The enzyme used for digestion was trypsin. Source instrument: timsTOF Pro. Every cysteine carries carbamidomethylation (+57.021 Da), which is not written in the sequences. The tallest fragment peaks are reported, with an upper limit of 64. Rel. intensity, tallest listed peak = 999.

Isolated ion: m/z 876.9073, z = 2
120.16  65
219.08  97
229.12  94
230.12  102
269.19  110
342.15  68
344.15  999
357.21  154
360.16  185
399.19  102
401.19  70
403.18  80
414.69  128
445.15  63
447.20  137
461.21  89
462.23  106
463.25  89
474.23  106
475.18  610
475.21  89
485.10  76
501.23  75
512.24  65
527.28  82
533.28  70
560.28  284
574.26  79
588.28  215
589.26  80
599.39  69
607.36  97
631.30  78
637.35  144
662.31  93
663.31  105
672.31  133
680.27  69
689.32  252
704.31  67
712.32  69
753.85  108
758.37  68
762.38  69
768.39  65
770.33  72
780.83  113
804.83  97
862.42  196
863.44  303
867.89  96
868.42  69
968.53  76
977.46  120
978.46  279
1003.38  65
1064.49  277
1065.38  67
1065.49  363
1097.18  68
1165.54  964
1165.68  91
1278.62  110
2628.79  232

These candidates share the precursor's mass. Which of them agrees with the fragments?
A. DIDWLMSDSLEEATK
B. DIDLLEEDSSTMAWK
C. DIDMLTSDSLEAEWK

Option C: DIDMLTSDSLEAEWK. For the b and y ions, the match counts are 2 for A, 2 for B and 12 for C.

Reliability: confident
Peak annotations:
462.23	y3 +EWK
662.31	y5 +EA
862.42	y7 +SL
977.46	y8 +D
1064.49	y9 +S
1165.54	y10 +T
1278.62	y11 +L
229.12	b2 +DI
344.15	b3 +D
475.18	b4 +M
588.28	b5 +L
689.32	b6 +T
758.37	y6-NH3
574.26	y10-H2O++
631.30	y11-NH3++
753.85	y13-H2O++
560.28	a5
867.89	prec-H2O++
360.16	int. IDM
461.21	int. DMLT
1065.49	y9 isotope